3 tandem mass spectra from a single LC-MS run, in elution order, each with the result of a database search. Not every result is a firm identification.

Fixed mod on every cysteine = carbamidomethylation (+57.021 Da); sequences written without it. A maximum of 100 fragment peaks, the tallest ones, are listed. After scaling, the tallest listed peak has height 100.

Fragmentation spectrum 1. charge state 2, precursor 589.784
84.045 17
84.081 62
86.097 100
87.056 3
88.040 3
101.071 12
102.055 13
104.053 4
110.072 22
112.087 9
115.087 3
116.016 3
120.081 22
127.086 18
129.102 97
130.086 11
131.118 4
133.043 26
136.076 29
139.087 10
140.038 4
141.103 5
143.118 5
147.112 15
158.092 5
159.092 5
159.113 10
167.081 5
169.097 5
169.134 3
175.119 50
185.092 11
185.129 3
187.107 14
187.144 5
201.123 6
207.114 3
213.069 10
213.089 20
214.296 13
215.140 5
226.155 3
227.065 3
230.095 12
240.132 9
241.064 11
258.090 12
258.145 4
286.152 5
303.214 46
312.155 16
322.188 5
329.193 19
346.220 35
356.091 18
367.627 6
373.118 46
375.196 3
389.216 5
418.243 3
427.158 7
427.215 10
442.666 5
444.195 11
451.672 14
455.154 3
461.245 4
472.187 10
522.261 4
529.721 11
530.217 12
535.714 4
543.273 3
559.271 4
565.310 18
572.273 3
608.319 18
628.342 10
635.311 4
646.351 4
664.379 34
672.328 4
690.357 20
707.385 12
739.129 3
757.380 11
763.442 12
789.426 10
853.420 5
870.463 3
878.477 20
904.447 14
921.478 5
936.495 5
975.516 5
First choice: CPDVVFDK(carb)R
Chance of being right: 0.75
Alternative assignments: none close
Fragment annotation: 88.040 [immonium D], 112.087 [immonium R-NH3], 120.081 [immonium F], 133.043 [a1], 158.092 [y1-NH3], 175.119 [y1], 230.095 [a2], 258.090 [b2], 312.155 [int PDV], 329.193 [y2-NH3], 346.220 [y2], 373.118 [b3], 461.245 [y3], 472.187 [b4], 608.319 [y4], 690.357 [y5-NH3], 707.385 [y5], 789.426 [y6-NH3], 904.447 [y7-NH3], 921.478 [y7]

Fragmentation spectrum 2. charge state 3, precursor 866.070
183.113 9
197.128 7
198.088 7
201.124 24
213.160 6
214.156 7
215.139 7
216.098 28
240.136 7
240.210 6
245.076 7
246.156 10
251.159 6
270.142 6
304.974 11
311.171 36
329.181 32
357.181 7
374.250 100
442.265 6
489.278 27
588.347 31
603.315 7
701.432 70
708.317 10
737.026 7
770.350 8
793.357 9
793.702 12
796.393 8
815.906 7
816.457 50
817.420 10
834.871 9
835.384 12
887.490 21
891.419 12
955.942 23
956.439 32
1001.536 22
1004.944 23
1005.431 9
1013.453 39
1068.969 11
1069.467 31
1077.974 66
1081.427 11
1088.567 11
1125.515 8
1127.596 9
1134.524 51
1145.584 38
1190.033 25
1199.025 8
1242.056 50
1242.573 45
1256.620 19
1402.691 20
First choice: ISQLEDELEDEQGSNADLVDKAR and a sodium ion in place of a proton (+21.982 Da), position not fixed by the fragments
Chance of being right: 0.90
Alternative assignments: none close
Fragment annotation: 183.113 [b2-H2O], 198.088 [int SQ-H2O], 201.124 [b2], 213.160 [int LV], 216.098 [int SQ], 245.076 [int ED], 246.156 [y2], 311.171 [b3-H2O], 329.181 [b3], 374.250 [y3], 442.265 [b4], 489.278 [y4], 588.347 [y5], 701.432 [y6], 770.350 [y14++], 816.457 [y7], 834.871 [y15++], 887.490 [y8], 891.419 [y16++], 955.942 [y17++], 956.439 [y17++ isotope], 1001.536 [y9], 1004.944 [y18-NH3++], 1013.453 [y18++], 1068.969 [y19-H2O++], 1069.467 [y19-NH3++], 1077.974 [y19++], 1088.567 [y10], 1125.515 [y20-H2O++], 1134.524 [y20++], 1145.584 [y11], 1190.033 [y21-NH3++], 1242.056 [y22++], 1256.620 [y12-NH3], 1402.691 [y13]

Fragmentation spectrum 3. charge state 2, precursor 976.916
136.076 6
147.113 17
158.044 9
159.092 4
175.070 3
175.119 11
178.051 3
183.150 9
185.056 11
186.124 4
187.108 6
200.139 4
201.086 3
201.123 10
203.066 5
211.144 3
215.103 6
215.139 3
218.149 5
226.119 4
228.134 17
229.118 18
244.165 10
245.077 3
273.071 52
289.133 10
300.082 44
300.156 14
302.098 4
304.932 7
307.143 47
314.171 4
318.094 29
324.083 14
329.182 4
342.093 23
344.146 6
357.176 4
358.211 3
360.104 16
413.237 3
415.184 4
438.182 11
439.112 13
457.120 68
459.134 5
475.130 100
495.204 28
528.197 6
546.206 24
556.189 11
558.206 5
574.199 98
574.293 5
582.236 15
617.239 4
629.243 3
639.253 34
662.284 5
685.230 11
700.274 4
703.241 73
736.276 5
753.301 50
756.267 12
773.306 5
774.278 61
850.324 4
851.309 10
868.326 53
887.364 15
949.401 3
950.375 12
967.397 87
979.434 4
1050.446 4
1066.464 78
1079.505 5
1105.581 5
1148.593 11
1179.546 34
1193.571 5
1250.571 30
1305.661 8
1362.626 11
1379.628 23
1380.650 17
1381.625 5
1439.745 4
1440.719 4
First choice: unassigned

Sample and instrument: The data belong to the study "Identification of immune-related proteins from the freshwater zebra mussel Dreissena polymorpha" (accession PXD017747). Species: Dreissena polymorpha. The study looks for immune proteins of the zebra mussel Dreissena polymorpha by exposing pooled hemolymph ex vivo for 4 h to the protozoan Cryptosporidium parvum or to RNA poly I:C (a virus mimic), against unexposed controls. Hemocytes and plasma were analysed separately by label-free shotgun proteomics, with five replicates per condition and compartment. The enzyme used for digestion was trypsin. For these measurements the instrument was Q Exactive HF.